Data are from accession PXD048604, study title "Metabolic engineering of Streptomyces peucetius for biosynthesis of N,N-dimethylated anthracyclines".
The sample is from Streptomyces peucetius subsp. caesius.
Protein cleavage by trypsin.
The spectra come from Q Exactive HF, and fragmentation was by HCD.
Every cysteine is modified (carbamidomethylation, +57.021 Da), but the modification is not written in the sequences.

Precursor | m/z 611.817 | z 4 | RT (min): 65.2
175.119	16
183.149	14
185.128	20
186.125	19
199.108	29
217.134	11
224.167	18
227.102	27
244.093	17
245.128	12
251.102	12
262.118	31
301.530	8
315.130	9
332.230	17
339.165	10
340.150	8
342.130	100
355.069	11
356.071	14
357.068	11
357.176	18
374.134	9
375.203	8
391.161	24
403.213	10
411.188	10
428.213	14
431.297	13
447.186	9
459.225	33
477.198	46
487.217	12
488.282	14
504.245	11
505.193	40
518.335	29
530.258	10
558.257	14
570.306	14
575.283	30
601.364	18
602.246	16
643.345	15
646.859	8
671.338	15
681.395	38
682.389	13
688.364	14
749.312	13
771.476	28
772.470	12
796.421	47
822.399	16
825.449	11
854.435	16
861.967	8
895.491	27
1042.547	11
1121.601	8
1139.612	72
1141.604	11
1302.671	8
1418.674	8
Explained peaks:
| m/z | ion |
|---|---|
| 332.230 | y3 |
| 431.297 | y4 |
| 518.335 | y5 |
| 681.395 | y6 |
| 796.421 | y7 |
| 895.491 | y8 |
| 1042.547 | y9 |
| 1139.612 | y10 |
| 570.306 | y10²⁺ |
| 1302.671 | y11 |
| 822.399 | y14²⁺ |
| 185.128 | b2 |
| 575.283 | b5 |
| 688.364 | b6 |
| 1121.601 | y10-H2O |
| 558.257 | b5-NH3 |
| 671.338 | b6-NH3 |
| 339.165 | internal NEL-H2O |
| 342.130 | internal PED |
| 357.176 | internal NEL |
| 375.203 | internal LFN |
| 391.161 | internal FNE |
| 459.225 | internal PFVD |
| 504.245 | internal LFNE |
| 505.193 | internal PEDY |
| 602.246 | internal PEDYP |
| 749.312 | internal PEDYPF |
Hits:
- ALFNELLPEDYPFVDYSVGKK | 0.99
Calculated monoisotopic mass: 2443.2311 Da | Intensity explained: 55% | Bond coverage: 13 of 20 | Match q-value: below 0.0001 | From protein: DNA-directed RNA polymerase subunit beta' (rpoC, A0ABY6I9X6) | Position in protein: 666-686 | Neutral mass: 2443.239 Da